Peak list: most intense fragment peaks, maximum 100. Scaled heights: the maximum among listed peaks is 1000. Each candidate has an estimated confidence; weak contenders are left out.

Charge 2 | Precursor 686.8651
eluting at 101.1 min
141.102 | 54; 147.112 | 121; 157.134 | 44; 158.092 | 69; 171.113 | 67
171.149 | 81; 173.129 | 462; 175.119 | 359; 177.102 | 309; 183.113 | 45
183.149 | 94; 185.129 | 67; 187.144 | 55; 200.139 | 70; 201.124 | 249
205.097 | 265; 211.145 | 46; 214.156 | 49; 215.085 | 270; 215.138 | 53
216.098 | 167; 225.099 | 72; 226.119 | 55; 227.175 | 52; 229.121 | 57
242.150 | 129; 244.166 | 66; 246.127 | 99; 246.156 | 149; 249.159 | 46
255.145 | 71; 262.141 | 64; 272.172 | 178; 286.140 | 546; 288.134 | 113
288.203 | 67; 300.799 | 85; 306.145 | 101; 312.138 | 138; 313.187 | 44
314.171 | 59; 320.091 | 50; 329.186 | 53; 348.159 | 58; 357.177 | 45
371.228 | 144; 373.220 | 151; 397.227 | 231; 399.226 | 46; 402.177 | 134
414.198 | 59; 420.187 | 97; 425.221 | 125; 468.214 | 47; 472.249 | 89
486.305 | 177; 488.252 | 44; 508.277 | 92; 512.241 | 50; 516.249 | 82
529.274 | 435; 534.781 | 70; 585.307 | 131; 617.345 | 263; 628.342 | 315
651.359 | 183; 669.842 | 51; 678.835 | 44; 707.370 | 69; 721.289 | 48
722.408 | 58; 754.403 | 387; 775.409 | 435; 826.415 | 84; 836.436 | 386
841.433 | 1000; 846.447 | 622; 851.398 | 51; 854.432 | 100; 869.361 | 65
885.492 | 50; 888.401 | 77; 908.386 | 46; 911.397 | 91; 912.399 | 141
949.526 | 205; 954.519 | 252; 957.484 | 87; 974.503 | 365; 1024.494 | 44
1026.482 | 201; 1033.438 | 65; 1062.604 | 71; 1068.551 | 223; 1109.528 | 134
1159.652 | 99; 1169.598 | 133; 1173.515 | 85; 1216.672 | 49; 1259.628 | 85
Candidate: IGDLQAFVGPEAR, 99%
Calculated mass: 1371.7147 Da; Cleavages seen: 11 of 12; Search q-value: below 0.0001; Protein's organism: Rattus norvegicus; Order taken from the database: P10-E11
Ions assigned: 158.092 [y1-NH3] | 171.113 [b2] | 175.119 [y1] | 246.156 [y2] | 286.140 [b3] | 313.187 [int(LQA)] | 357.177 [int(DLQ)] | 371.228 [a4] | 399.226 [b4] | 414.198 [int(GDLQ)] | 472.249 [y4] | 512.241 [y5-NH3] | 529.274 [y5] | 628.342 [y6] | 775.409 [y7] | 846.447 [y8] | 957.484 [y9-NH3] | 974.503 [y9] | 1259.628 [y12]
Probably mixed in: TVM[Oxidation]GDFAQFVDK, charge 2, m/z 687.32; its peaks: 147.112 [y1] | 201.124 [b2] | 262.141 [y2] | 348.159 [b3] | 508.277 [y4] | 707.370 [y6] | 1026.482 [y9]

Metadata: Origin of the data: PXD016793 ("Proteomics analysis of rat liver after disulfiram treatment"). The sample was taken from Rattus norvegicus. Sample details: strain: Sprague-Dawley; material: liver; treatment: disulfiram; dose: 100 mg/kg body weight; medium: standard diet; time: 12 weeks. Digestion: trypsin. How were the spectra acquired? On Q Exactive, using HCD.